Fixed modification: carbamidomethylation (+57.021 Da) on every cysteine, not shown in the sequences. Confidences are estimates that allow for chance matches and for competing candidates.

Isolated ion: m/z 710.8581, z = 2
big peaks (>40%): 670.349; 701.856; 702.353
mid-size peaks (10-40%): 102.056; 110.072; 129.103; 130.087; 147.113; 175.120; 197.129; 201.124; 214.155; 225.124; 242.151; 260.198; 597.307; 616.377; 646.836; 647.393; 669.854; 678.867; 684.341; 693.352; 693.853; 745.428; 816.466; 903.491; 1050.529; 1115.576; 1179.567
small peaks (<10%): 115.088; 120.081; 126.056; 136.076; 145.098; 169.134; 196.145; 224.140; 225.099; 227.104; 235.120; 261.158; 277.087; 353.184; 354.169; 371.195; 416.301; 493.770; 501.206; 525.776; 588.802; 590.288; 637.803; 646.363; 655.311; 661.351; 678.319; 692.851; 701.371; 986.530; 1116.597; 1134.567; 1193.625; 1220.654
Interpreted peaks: 102.06 (immonium E); 129.10 (y1-H2O); 130.09 (y1-NH3); 147.11 (y1); 214.16 (a2); 224.14 (b2-H2O); 225.12 (b2-NH3); 242.15 (b2); 260.20 (y2); 277.09 (internal EM(ox)); 353.18 (b3-H2O); 354.17 (b3-NH3); 371.20 (b3); 416.30 (y3); 493.77 (y9-CH4SO 2+); 501.21 (b4-NH3); 525.78 (y9 2+); 590.29 (y10 2+); 616.38 (y5); 637.80 (b11 2+); 646.84 (y11 2+); 701.86 (p-H2O 2+); 702.35 (p-NH3 2+); 745.43 (y6); 816.47 (y7); 903.49 (y8); 986.53 (y9-CH4SO); 1050.53 (y9); 1115.58 (y10-CH4SO); 1179.57 (y10)
Candidates, best first:
#1 QLEM(ox)SAEAERLK (prob. 99%)
Modified residues: oxidation on M4
Elemental formula: C58H101N17O22S
Theoretical neutral mass: 1419.7028 Da
Precursor error: -0.8 ppm
Bond coverage: 10 of 11
Protein: Plectin (PLEC, Q15149)
Residues: 2512-2523
Taxon: Homo sapiens
Residues the ladder does not order: A8-E9

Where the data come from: Sampled organism(s): Homo sapiens. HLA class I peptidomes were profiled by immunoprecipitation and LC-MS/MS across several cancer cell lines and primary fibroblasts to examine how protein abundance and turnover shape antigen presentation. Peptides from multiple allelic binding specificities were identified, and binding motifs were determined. The sample: material: cells; extract: HLA class I bound peptides (immunoprecipitation); fraction: SCX fraction 2. Peptide fragmentation: HCD.